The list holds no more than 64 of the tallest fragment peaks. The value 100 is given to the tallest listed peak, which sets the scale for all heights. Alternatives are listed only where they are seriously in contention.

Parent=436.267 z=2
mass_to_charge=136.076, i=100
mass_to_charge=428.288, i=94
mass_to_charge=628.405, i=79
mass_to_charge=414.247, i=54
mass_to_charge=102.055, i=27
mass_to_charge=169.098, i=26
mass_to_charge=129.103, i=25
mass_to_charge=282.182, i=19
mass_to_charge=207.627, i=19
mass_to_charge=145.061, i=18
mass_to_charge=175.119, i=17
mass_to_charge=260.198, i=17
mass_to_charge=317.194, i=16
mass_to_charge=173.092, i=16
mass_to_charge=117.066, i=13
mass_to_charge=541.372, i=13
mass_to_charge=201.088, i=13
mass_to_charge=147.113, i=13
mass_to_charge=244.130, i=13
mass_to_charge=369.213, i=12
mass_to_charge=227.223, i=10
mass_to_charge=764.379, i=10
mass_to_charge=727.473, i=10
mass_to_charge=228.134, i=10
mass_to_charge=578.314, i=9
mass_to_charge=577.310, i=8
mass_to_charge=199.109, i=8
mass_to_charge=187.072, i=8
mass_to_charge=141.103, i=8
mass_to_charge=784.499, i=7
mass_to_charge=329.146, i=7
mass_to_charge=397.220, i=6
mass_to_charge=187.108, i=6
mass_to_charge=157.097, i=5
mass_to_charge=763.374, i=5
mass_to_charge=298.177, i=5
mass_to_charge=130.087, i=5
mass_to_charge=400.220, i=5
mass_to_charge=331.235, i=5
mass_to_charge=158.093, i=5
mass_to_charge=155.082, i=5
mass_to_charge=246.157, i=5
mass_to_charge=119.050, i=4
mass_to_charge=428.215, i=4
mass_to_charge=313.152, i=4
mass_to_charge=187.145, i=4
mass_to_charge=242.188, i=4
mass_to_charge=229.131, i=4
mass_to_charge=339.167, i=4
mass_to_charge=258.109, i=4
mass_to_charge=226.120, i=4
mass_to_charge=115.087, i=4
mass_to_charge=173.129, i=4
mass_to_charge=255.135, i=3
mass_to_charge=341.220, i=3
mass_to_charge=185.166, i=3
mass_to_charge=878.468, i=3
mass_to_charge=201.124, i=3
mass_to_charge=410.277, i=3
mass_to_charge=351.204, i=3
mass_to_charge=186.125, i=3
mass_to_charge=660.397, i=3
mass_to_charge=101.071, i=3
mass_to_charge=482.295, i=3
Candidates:
- SGVSLPALK 99%
Modifications: none | Explained intensity: 44% | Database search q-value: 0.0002 | Measured neutral mass: 870.519 Da | Residues whose order the peaks leave open: none
Assigned peaks: 147.113 [y1], 260.198 [y2], 331.235 [y3], 428.288 [y4], 541.372 [y5], 628.405 [y6], 727.473 [y7], 784.499 [y8], 145.061 [b2], 244.130 [b3], 129.103 [y1-H2O], 130.087 [y1-NH3], 242.188 [y2-H2O], 410.277 [y4-H2O], 226.120 [b3-H2O], 313.152 [b4-H2O], 117.066 [a2], 282.182 [internal-LPA], 298.177 [internal-SLP], 369.213 [internal-SLPA]
Looks chimeric with: AEAGVLGEYPAAR (3+), giving 175.119 [y1], 201.088 [b2], 246.157 [y2], 317.194 [y3], 329.146 [b4], 414.247 [y4], 428.215 [b5], 577.310 [y5], 763.374 [y7]

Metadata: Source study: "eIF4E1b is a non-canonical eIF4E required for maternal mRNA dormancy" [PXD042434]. Taxon: Danio rerio. Anti-GFP agarose immunoprecipitation from oocyte or embryo lysates, on-bead tryptic digestion; nanoLC (PepMap C18, 120 min gradient) on Orbitrap Exploris 480 or Orbitrap Eclipse with FAIMS, data-dependent acquisition. The digest was prepared with trypsin. For these spectra the fragmentation method was HCD.